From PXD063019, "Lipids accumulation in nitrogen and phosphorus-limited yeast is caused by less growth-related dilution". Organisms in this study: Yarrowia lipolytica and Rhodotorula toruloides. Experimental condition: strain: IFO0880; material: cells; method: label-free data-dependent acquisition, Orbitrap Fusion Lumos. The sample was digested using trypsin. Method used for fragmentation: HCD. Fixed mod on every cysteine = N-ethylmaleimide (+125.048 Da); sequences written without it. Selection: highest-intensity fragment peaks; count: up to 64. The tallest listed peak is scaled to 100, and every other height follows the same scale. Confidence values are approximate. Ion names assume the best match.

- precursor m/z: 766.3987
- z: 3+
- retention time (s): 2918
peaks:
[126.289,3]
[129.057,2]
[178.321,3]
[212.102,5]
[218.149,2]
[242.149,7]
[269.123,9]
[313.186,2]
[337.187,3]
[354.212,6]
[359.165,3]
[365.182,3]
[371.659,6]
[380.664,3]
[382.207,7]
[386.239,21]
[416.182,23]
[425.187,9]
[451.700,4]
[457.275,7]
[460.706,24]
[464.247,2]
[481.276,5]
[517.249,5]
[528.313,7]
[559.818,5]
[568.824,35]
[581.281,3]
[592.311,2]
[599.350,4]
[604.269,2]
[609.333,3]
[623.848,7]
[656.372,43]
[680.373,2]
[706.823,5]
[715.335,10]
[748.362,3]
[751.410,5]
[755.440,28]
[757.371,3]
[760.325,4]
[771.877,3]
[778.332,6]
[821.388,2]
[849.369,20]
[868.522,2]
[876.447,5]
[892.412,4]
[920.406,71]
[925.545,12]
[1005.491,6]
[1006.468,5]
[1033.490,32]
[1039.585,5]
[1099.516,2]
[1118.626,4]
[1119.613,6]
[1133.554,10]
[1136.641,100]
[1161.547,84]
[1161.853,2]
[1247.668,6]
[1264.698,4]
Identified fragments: 218.15 y2 | 386.24 y4 | 457.28 y5 | 528.31 y6 | 599.35 y7 | 656.37 y8 | 755.44 y9 | 868.52 y10 | 925.55 y11 | 1039.59 y12 | 1136.64 y13 | 568.82 y13(2+) | 1264.70 y14 | 359.17 b3 | 604.27 b6 | 778.33 b8 | 849.37 b9 | 425.19 b9(2+) | 920.41 b10 | 460.71 b10(2+) | 1033.49 b11 | 517.25 b11(2+) | 1161.55 b12 | 581.28 b12(2+) | 715.34 b15(2+) | 771.88 b16(2+) | 1119.61 y13-NH3 | 1247.67 y14-NH3 | 760.33 b8-H2O | 380.66 b8-H2O(2+) | 451.70 b10-H2O(2+) | 706.82 b15-NH3(2+) | 892.41 a10 | 1005.49 a11 | 1133.55 a12 | 212.10 PN internal | 242.15 LQ internal | 269.12 PNG internal | 313.19 ALQ internal | 382.21 PNGL internal | 481.28 PNGLV internal
Sequence: RSDGSTSSAALQPNGLVGAAAPAAK
Conf.: confident
Modified residues: none
Chemical formula: C95H161N31O35
Calculated monoisotopic mass: 2296.1771 Da
Mass error: -1.2 ppm
Explained intensity: 86%
Taxon: Rhodotorula toruloides
Stretches of unproven order: R1-D3, G4-T6, P22-A23, A24-K25